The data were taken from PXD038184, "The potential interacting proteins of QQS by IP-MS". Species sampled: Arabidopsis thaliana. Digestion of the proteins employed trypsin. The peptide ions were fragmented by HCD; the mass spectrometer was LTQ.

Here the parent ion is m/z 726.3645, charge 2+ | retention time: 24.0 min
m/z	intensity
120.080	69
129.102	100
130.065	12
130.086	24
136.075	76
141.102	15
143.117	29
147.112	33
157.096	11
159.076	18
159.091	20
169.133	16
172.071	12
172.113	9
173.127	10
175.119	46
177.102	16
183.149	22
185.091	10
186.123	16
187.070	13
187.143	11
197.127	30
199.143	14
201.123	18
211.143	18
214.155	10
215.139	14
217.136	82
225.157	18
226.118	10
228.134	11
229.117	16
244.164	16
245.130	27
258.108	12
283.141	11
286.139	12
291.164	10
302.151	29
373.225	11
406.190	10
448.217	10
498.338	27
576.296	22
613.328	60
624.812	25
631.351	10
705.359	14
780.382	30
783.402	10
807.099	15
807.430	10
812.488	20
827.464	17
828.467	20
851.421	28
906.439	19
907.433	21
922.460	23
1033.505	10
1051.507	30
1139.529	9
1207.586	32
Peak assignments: y(1) +K (147.112), y(3) +SG (291.164), y(4) +D (406.190), y(6) +GL (576.296), y(8) +GF (780.382), y(9) +A (851.421), y(10) +A (922.460), y(11) +E (1051.507), y(13) +GV (1207.586), b(2) +MI (245.130), b(3) +G (302.151), y(1)-18 (129.102), y(1)-17 (130.086), y(2)-18 (186.123), y(7)-18 (705.359), a(2) (217.136), int. GVE (286.139), immonium F (120.080)
Sequence: MIGVEAAGFGLDSGK, 0.99
Mods: none; Theoretical neutral mass: 1450.7126 Da; Bond coverage: 10 of 14; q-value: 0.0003; Neutral mass: 1450.714 Da